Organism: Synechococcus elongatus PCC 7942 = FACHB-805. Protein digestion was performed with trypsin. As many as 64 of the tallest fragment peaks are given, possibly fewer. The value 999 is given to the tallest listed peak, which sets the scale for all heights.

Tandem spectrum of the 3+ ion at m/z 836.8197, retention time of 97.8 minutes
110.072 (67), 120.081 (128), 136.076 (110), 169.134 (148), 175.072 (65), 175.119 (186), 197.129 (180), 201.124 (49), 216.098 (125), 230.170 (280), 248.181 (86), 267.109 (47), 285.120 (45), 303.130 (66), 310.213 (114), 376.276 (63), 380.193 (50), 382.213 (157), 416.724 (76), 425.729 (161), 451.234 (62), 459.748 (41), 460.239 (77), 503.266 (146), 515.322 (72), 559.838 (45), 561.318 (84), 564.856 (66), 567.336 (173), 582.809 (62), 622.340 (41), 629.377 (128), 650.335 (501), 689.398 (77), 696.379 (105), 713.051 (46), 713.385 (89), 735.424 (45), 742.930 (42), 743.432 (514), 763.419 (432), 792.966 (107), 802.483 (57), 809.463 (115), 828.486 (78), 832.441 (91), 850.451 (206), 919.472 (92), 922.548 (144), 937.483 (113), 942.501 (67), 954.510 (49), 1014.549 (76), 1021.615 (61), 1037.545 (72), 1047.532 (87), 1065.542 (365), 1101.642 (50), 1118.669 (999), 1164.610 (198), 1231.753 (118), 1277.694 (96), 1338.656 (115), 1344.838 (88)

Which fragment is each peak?
175.119 -> y1 | 567.336 -> y5 | 696.379 -> y6 | 809.463 -> y7 | 922.548 -> y8 | 1021.615 -> y9 | 1118.669 -> y10 | 559.838 -> y10++ | 1231.753 -> y11 | 1344.838 -> y12 | 503.266 -> b3 | 650.335 -> b4 | 763.419 -> b5 | 850.451 -> b6 | 937.483 -> b7 | 1065.542 -> b8 | 1164.610 -> b9 | 1277.694 -> b10 | 1101.642 -> y10-NH3 | 832.441 -> b6-H2O | 919.472 -> b7-H2O | 1047.532 -> b8-H2O | 622.340 -> a4 | 735.424 -> a5 | 1037.545 -> a8 | 169.134 -> int. PV-CO | 175.072 -> int. SS | 197.129 -> int. PV | 201.124 -> int. LS | 216.098 -> int. SQ | 267.109 -> int. EH | 285.120 -> int. SSQ-H2O | 303.130 -> int. SSQ | 310.213 -> int. IPV | 380.193 -> int. IEH | 689.398 -> int. PVLIEH | 110.072 -> imm(H) | 120.081 -> imm(F) | 230.170 -> whole tag

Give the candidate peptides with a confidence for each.
[+229.1629]-SGEFLSSQVLIPVLIEHLAAR
Reliability: high

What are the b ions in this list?
b3, b4, b5, b6, b7, b8, b9 and b10.

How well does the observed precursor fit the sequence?
The calculated m/z equals 836.8178; accordingly, the error equals +2.3 ppm.

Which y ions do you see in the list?
y1, y5, y6, y7, y8, y9, y10, y11 and y12.

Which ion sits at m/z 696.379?
The ion y6 gives the peak at m/z 696.379; it corresponds to the last 6 residues (EHLAAR), charge 1+.